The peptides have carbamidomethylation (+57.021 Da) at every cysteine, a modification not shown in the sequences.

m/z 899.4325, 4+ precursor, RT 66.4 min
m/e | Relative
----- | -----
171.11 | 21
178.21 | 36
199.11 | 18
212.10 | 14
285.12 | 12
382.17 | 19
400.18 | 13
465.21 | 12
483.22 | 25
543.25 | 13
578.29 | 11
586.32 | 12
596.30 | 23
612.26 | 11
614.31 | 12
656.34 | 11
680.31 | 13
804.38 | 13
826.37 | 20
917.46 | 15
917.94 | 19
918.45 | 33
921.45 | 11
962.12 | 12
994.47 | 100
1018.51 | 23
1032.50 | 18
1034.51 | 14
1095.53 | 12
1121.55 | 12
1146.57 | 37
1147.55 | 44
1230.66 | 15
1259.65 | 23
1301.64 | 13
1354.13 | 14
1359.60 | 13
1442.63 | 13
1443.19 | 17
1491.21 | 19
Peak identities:
804.38 y6
917.46 y7
1018.51 y8
1146.57 y9
1259.65 y10
917.94 y15²⁺
962.12 y25³⁺
1491.21 y26²⁺
994.47 y26³⁺
199.11 b2
400.18 b4
614.31 b6
382.17 b4-H2O
483.22 b5-H2O
596.30 b6-H2O
586.32 b12-H2O²⁺
171.11 a2
212.10 int(PN)
918.45 y15²⁺ isotope
Candidates: {"TPNSTLPPAGRPSEEPEPDYEAIQTLNREEEK": 0.90}
Chemical formula: C153H240N42O58; Bond coverage: 10 of 31; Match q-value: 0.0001; Organism: Homo sapiens; Order taken from the database: T1-P2, N3-S4, T5-L6, P8-E17, P18-A22, N27-K32

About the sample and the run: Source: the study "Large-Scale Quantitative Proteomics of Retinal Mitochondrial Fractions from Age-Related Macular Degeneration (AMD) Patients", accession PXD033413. Organism of origin: Homo sapiens. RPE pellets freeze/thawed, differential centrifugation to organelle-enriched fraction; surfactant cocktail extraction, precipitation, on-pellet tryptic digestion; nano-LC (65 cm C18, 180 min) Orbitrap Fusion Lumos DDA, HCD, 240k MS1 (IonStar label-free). Sample details: material: retinal pigment epithelium, organelle-enriched fraction; clinical group: early AMD (Minnesota Grading System stage 2). Peptides were produced with trypsin as the protease. Spectrometer: Orbitrap Fusion Lumos.